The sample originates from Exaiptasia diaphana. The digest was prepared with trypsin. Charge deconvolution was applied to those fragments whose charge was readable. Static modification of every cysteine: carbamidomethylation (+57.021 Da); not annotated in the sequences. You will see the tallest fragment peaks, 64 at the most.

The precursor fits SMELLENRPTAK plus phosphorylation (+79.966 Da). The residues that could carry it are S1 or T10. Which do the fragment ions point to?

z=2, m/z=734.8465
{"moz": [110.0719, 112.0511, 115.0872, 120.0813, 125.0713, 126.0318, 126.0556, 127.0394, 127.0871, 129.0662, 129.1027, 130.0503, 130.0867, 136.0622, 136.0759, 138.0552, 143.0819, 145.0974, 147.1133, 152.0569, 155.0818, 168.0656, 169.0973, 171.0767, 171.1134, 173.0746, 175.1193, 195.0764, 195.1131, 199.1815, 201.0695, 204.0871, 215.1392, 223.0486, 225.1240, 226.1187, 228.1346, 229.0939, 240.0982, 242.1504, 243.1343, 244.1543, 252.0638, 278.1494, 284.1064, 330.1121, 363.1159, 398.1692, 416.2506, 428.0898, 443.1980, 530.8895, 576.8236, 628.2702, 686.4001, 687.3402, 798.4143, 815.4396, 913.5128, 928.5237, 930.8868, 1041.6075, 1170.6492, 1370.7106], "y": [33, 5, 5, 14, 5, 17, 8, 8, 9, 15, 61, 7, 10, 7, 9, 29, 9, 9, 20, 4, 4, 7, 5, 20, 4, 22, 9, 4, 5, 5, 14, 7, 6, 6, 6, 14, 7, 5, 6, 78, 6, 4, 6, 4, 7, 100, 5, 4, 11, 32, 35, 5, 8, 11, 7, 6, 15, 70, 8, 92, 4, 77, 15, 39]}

S[Phospho]MELLENRPTAK, modified at S1. Compatible with y7 at 815.4396, y8 at 928.5237 and y9 at 1041.6075: S1. Not compatible: T10.

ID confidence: firm, 99%
Fragment matches: 330.1121 is b3-H3PO4, 928.5237 is y8, 1041.6075 is y9, 815.4396 is y7, 129.1027 is y1-H2O, 443.1980 is b4-H3PO4, 428.0898 is b3, 147.1133 is y1, 1170.6492 is y10, 798.4143 is y7-NH3, 201.0695 is b2-H3PO4, 416.2506 is y4, 130.0867 is y1-NH3, 576.8236 is y10-H2O^2, 686.4001 is y6, 243.1343 is internal-EL, 215.1392 is internal-EL-CO, 225.1240 is internal-EL-H2O